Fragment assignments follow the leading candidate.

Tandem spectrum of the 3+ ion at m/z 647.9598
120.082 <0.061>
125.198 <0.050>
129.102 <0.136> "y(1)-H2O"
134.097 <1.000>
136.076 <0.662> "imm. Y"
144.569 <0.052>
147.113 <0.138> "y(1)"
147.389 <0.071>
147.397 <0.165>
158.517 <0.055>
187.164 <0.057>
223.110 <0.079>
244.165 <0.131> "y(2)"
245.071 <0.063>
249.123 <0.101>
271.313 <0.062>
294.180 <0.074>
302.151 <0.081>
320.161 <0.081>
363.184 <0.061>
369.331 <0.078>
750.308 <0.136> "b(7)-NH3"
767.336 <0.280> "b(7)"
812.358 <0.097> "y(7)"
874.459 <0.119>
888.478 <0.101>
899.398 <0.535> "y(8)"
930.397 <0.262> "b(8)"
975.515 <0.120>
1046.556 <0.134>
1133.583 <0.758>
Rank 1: QLHASDDYLSYSC(cam)ASPK
P(correct): 90%
PTMs: carbamidomethylation on C13 | Formula: C83H124N22O30S | Calculated mass: 1940.8574 Da | Mass error: +0.1 ppm | Share of listed intensity explained: 41% | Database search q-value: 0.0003 | Measured neutral mass: 1940.858 Da | Order taken from the database: Q1-D7, Y11-S15

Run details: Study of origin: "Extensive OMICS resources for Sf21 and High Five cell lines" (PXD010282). Organisms in this study: Spodoptera frugiperda and Trichoplusia ni. The sample was digested using trypsin. Fragments with a clear isotope pattern were recalculated as singly charged ions.